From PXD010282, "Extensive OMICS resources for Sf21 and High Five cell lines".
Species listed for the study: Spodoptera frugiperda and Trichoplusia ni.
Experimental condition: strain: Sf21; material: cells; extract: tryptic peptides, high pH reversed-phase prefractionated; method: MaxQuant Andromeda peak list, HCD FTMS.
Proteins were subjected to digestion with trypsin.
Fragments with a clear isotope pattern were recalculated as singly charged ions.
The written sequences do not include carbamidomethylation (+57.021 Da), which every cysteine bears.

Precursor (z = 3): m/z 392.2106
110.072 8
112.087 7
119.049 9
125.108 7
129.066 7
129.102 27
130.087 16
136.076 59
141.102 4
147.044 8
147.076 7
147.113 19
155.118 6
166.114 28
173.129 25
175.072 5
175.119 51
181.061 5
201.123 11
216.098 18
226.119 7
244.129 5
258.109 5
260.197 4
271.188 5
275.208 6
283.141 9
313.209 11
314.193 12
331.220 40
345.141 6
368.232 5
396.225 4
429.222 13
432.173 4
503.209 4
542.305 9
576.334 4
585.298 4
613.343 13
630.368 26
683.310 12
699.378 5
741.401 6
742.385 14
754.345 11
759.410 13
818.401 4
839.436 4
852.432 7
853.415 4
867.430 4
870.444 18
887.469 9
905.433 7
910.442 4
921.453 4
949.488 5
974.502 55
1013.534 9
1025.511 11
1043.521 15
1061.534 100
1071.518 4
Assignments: [(175.12, "y1 +R"), (331.22, "y2 +R"), (166.11, "y2 2+"), (630.37, "y5 +AID"), (759.41, "y6 +E"), (887.47, "y7 +Q"), (974.50, "y8 +S"), (1061.53, "y9 +S"), (201.12, "b2 +LS"), (313.21, "y2-H2O"), (314.19, "y2-NH3"), (429.22, "y3-NH3"), (542.31, "y4-NH3"), (613.34, "y5-NH3"), (741.40, "y6-H2O"), (742.39, "y6-NH3"), (870.44, "y7-NH3"), (1043.52, "y9-H2O"), (173.13, "a2"), (147.08, "internal-SS-CO"), (175.07, "internal-SS"), (216.10, "internal-SQ"), (258.11, "internal-QE"), (345.14, "internal-SQE"), (432.17, "internal-SSQE"), (112.09, "imm(R-NH3)")]
Best hit: LSSQEAIDRR (almost certain, 99%)
Modified residues: none | Calculated monoisotopic mass: 1173.6102 Da | Precursor error: -0.2 ppm | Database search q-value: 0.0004 | Peptide ends: one end was not made by the enzyme